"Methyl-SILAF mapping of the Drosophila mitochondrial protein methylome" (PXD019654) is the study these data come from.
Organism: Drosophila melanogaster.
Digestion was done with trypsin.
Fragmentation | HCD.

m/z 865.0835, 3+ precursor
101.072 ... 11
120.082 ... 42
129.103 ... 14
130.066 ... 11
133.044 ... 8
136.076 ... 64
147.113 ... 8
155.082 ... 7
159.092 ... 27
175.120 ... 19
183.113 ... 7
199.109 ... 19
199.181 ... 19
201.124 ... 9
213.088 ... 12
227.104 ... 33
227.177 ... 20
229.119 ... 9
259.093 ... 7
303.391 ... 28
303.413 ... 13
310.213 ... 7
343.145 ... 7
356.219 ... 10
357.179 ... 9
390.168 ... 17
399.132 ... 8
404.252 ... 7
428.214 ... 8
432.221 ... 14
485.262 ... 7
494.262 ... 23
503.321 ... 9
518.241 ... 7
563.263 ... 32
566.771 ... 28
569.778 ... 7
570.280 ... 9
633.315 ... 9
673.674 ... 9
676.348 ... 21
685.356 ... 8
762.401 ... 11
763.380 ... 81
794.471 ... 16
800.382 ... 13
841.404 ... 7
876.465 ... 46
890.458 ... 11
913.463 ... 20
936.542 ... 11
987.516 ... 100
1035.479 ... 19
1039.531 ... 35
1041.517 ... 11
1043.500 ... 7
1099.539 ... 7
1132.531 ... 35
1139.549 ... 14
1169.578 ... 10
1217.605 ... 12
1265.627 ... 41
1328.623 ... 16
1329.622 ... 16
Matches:
* IDQAKEDLWNDPEYLSLMQER (very strong)
Modified residues: none
Formula: C113H173N29O39S
Share of listed intensity explained: 50%
Bond coverage: 15 of 20
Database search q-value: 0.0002
Protein match: Protein NipSnap (Nipsnap, Q9VXK0)
Stretches of unproven order: I1-D2, K5-E6, N10-D11, P12-E13, Q19-E20
Ions assigned: y1 +R at 175.120 | y3 +QE at 432.221 | y4 +M at 563.263 | y5 +L at 676.348 | y6 +S at 763.380 | y7 +L at 876.465 | y8 +Y at 1039.531 | y10 +PE at 1265.627 | y10^2+ at 633.315 | b2 +ID at 229.119 | b3 +Q at 357.179 | b4 +A at 428.214 | b6 +KE at 685.356 | b7 +D at 800.382 | b8 +L at 913.463 | b9 +W at 1099.539 | b11 +ND at 1328.623 | a2 at 201.124 | int. PE-CO at 199.109 | int. DP at 213.088 | int. PE at 227.104 | int. PEY at 390.168 | immonium Q at 101.072 | immonium Y at 136.076 | immonium W at 159.092 | b11 M+1 at 1329.622